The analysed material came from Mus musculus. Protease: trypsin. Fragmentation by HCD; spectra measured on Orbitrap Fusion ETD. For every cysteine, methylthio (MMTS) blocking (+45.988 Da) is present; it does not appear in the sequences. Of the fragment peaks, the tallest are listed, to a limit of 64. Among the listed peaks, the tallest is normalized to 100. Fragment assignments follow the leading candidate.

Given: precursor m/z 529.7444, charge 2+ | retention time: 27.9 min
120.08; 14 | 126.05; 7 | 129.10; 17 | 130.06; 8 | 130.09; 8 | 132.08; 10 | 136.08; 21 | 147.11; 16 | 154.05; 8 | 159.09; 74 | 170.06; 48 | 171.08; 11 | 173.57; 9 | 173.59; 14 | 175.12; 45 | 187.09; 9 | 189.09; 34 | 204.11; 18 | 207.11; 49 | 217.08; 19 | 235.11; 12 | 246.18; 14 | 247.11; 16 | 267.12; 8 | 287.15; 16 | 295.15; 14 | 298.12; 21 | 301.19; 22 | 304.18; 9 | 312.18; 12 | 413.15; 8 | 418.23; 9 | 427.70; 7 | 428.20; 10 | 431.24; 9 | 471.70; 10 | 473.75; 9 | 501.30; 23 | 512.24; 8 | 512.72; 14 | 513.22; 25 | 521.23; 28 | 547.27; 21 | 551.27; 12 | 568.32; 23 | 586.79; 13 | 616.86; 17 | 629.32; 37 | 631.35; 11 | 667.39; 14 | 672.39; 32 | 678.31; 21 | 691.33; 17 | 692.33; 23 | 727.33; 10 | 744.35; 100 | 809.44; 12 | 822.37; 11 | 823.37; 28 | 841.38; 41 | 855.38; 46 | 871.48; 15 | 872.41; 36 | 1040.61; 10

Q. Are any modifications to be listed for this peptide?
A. Modifications to report: none.

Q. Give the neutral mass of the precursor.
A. 1057.474 Da. Working: subtract the proton mass 1.00728 from the m/z, then multiply by 2.

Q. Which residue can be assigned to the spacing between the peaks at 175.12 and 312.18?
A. The peaks are 137.06 apart, matching histidine (H) with residue mass 137.06.

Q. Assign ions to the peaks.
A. y1 +R = 175.12, y2 +H = 312.18, y5 +VSM = 629.32, y6 +D = 744.35, y7 +Q = 872.41, y2-NH3 = 295.15, y4-H2O = 512.24, y4-NH3 = 513.22, y6-NH3 = 727.33, y7-NH3 = 855.38, y7-H2O²⁺ = 427.70, y7-NH3²⁺ = 428.20, b2-NH3 = 298.12, b3-NH3 = 413.15, a2 = 287.15, precursor-NH3²⁺ = 521.23, imm. W = 159.09

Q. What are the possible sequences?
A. WQDVSMHR (99%)

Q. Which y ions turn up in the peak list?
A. y1, y2, y5, y6 and y7.

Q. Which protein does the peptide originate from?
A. Histo-blood group ABO system transferase (Abo, P38649), residues 160 to 167.